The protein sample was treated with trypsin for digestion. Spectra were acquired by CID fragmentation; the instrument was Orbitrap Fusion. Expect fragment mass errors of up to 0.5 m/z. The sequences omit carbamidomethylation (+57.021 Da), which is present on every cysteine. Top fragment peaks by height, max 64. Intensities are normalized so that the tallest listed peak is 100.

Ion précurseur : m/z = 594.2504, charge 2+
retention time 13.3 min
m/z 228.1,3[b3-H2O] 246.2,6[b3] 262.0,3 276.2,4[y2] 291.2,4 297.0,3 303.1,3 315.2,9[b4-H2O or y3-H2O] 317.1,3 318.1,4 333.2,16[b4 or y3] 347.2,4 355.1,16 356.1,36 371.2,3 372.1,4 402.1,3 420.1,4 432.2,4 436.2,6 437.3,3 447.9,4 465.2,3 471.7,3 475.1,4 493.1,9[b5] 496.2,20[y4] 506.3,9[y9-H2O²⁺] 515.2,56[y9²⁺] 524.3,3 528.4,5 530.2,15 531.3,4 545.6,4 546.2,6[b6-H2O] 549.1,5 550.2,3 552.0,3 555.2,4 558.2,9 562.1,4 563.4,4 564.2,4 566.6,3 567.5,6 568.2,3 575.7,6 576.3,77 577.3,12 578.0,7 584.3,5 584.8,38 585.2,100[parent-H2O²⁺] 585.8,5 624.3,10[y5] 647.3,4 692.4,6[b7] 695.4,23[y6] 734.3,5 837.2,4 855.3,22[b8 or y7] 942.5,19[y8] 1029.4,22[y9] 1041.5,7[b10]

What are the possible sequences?
SASSCAQYGEK, almost certain, 99%